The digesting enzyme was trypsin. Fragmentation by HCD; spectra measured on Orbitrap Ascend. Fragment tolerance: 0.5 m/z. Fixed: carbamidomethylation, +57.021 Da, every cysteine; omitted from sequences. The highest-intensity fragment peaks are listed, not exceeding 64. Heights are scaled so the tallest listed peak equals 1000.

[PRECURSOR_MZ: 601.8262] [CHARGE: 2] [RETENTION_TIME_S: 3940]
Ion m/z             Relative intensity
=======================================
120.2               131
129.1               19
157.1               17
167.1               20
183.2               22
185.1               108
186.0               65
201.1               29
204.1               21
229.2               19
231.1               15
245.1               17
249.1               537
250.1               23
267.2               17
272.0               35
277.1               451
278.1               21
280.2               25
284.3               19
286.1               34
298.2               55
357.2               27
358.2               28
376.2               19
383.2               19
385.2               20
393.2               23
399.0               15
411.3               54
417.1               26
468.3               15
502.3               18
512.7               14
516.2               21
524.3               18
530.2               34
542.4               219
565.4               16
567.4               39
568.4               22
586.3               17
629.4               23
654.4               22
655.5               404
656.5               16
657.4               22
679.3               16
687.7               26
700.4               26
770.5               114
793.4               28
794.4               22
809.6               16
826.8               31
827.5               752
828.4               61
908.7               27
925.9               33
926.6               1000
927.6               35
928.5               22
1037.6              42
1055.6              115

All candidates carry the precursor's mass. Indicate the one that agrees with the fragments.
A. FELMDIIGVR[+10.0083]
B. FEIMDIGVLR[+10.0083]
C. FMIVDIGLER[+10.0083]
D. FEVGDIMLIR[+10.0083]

Selected: D, FEVGDIMLIR[+10.0083]. Matched ions (b and y): 6 for A, 7 for B, 2 for C and 11 for D.

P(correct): 99%
Peak annotations: y(1)+ 185.1, a(2)+ 249.1, b(2)+ 277.1, y(2)-H2O+ 280.2, y(2)+ 298.2, b(3)-H2O+ 358.2, y(3)-H2O+ 393.2, y(3)+ 411.3, b(5)-H2O+ 530.2, y(4)+ 542.4, y(5)+ 655.5, y(5)+ 13C 656.5, y(6)+ 770.5, y(7)+ 827.5, y(7)+ 13C 828.4, y(8)-H2O+ 908.7, y(8)+ 926.6, y(8)+ 13C 927.6, y(9)-H2O+ 1037.6, y(9)+ 1055.6